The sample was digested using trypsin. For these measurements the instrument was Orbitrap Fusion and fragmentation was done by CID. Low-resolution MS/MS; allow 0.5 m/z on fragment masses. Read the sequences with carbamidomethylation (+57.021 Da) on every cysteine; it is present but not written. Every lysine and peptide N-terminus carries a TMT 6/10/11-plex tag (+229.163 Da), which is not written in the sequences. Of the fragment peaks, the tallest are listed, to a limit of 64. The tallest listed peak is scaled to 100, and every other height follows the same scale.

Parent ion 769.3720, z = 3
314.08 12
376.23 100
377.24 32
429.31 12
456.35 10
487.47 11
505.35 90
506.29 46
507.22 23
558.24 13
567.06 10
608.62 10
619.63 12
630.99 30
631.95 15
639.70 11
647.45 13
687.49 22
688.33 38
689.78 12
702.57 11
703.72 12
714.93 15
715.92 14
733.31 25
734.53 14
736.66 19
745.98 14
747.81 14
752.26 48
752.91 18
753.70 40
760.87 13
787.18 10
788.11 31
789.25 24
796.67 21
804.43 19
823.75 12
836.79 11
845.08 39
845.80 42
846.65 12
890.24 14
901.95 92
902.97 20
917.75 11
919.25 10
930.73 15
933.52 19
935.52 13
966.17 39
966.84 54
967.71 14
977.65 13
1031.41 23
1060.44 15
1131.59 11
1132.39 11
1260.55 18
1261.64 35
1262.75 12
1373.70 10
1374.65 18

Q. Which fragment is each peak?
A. 376.23 (y1), 505.35 (y2), 733.31 (y4), 804.43 (y5), 933.52 (y6), 1374.65 (y10), 688.33 (y10 2+), 1060.44 (b6), 1131.59 (b7), 1260.55 (b8), 630.99 (b8 2+), 1373.70 (b9), 687.49 (b9 2+), 752.26 (b10 2+), 845.08 (b12 2+), 966.17 (b14 2+), 736.66 (prec-H3PO4 3+), 377.24 (y1 M+1)

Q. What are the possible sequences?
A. DLS[Phospho]FCQAELEADLEK [0.99]